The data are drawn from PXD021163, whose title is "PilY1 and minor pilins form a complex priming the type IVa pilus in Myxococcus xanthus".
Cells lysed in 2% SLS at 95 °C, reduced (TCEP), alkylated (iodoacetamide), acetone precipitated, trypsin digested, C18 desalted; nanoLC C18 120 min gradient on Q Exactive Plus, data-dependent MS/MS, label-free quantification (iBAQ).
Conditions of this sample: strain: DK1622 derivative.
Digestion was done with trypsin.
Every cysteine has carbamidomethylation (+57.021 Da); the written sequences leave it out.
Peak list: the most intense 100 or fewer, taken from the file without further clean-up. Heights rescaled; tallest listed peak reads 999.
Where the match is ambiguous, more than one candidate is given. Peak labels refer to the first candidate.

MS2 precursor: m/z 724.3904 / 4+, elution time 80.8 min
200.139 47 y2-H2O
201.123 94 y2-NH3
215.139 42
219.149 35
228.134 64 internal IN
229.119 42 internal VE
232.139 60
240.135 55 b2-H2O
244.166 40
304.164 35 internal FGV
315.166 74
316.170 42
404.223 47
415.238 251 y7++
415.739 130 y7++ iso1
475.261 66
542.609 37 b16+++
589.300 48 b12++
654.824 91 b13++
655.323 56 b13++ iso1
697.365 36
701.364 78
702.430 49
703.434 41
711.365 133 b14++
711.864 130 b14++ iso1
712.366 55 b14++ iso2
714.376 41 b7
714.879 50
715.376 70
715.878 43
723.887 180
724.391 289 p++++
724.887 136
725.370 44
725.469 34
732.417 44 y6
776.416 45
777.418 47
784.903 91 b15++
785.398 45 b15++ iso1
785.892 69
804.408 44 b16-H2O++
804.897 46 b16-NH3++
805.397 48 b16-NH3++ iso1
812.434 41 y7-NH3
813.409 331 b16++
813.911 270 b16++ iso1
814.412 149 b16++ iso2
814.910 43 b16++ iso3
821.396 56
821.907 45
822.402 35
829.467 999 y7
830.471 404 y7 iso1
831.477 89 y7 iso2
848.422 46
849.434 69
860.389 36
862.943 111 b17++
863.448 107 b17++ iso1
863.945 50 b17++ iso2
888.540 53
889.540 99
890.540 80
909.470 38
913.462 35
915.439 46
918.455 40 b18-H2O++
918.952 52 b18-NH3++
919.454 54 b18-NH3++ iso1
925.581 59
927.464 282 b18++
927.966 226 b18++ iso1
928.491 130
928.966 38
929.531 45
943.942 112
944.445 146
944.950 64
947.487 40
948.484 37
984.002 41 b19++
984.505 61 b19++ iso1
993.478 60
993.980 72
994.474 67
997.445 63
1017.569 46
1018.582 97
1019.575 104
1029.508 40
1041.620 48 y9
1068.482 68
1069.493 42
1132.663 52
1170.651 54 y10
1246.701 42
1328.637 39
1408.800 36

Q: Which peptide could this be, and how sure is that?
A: KETGINAPHTAGMLFGVELVPFNRPAK (firm, 99%)
Probably co-isolated: IAVGGMAEIFLAHQQQEDGR, charge 3, m/z 724.02; its peaks: y2 at 232.139; y7 at 860.389; y8 at 997.445; y9 at 1068.482; y11 at 1328.637